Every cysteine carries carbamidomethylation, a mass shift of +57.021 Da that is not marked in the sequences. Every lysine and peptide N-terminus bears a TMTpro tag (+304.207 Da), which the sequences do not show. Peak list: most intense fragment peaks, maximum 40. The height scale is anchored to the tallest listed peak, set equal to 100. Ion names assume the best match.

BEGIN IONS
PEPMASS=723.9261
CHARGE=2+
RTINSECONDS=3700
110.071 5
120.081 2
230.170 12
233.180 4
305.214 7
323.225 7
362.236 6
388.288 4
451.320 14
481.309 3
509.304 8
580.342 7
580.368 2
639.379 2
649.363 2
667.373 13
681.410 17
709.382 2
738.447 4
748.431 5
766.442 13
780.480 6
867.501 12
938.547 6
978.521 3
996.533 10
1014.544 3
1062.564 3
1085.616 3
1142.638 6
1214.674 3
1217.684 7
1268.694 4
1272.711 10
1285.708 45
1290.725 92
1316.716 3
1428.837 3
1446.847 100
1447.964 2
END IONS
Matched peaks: {"1446.85": "parent", "681.41": "y3", "451.32": "y1", "667.37": "b4", "766.44": "b5", "996.53": "b7", "509.30": "b2", "305.21": "cleaved tag", "580.34": "b3", "362.24": "b1", "938.55": "y6", "780.48": "y4", "748.43": "b5-H2O", "738.45": "a5", "1085.62": "y7", "481.31": "a2", "978.52": "b7-H2O", "120.08": "Imm-F", "580.37": "y2", "649.36": "b4-H2O", "639.38": "a4"}
Top hit: GFASVTEK
Est. probability: 99%
Modified residues: only the fixed ones
Formula: C53[13C]14H109N11[15N]4O19
Error: +0.1 ppm
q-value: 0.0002
Neutral mass: 1445.838 Da
Order not shown by the fragments: none

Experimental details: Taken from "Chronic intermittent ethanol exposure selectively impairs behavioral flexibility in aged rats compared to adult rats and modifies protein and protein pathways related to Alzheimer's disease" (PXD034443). The sample derives from Rattus norvegicus. Recorded for this sample: material: hippocampus; time: young adult (8 weeks old at start); tmt mix: ethanol gavage and water gavage rats; fraction: 8. The enzyme used for digestion was trypsin. The mass spectrometer used for acquisition was Q Exactive HF.